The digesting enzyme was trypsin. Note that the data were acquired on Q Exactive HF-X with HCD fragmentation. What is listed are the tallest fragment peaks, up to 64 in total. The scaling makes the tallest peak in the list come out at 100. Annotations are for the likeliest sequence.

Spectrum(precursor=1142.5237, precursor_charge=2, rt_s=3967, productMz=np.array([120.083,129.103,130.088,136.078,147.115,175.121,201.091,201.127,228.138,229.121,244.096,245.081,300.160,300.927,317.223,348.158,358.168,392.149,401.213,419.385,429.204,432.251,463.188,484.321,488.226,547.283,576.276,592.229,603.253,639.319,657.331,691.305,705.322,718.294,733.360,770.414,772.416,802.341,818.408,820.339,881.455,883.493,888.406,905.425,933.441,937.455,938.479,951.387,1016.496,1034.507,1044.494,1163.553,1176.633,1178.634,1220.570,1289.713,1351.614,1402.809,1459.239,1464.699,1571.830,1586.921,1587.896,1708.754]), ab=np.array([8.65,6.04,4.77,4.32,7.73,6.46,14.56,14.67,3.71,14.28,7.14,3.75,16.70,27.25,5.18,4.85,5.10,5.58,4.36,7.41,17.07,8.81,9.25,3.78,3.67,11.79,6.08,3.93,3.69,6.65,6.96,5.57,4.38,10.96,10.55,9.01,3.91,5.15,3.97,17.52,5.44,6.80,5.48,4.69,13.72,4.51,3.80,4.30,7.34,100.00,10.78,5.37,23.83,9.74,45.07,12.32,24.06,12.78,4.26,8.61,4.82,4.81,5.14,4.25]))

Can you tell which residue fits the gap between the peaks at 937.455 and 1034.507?
The gap is 97.052, which matches proline (P), residue mass 97.053.

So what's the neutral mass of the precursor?
Evaluating 2 × (m/z − 1.00728) gives 2283.033 Da.

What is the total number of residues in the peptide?
It has 20 residues.

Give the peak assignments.
ion	m/z
y_1	147.115
y_3	317.223
y_4	432.251
y_5	547.283
y_6	733.360
y_8	937.455
y_9	1034.507
y_10	1163.553
y_11	1220.570
y_12	1351.614
y_13	1464.699
y_15	1708.754
b_2	229.121
b_3	300.160
b_4	429.204
b_5	576.276
b_6	691.305
b_7	820.339
b_8	933.441
y_1-18	129.103
y_1-17	130.088
y_9-18	1016.496
b_7-18	802.341
a_2	201.127
AE internal	201.091
DE internal	245.081
AEF internal	348.158
DEL internal	358.168
EFD internal	392.149
AEFD internal	463.188
PGFWDD internal	718.294
imm(F)	120.083

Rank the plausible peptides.
DIAEFDELMGEPGFWDDGIK
Probability: 0.99

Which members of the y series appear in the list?
y1, y3, y4, y5, y6, y8, y9, y10, y11, y12, y13 and y15.

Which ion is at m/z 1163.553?
The ion y_10 gives the peak at m/z 1163.553; it corresponds to the last 10 residues (EPGFWDDGIK), charge 1+.

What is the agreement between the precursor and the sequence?
The mass error is +12.6 ppm, as the calculated m/z is 1142.5094.

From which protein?
Peptide chain release factor 2 (prfB, A0AAW9K2R8, Carnobacterium maltaromaticum), residues 32 to 51.